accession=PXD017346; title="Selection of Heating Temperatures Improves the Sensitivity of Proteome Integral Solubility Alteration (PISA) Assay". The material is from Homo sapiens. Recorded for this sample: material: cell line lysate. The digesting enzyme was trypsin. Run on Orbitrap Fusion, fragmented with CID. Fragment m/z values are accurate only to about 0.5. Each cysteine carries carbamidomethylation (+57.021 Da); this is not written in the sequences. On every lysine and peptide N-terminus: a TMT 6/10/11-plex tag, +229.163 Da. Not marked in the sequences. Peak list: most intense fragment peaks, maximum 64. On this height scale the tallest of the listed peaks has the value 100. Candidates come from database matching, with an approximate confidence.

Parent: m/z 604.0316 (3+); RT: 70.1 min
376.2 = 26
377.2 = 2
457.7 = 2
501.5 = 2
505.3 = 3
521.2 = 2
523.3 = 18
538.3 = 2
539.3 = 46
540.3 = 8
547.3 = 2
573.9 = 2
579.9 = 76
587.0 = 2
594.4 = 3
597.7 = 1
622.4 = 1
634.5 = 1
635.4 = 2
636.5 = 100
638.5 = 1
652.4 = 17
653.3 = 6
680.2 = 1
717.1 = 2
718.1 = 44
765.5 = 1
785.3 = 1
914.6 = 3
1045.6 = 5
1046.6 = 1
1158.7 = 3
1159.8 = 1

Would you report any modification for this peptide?
None to report.

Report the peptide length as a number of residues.
It contains 11 residues.

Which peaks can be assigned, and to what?
376.2 [y1]; 539.3 [y2]; 652.4 [y3]; 914.6 [b6]; 1045.6 [b7]; 523.3 [b7++]; 1158.7 [b8]; 579.9 [b8++]; 636.5 [b9++]; 718.1 [b10++]; 635.4 [y3-NH3]; 377.2 [y1 M+1]; 540.3 [y2 M+1]; 653.3 [y3 M+1]; 1046.6 [b7 M+1]; 1159.8 [b8 M+1]

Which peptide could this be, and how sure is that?
LLSIEEMLIYK
P(correct): 99%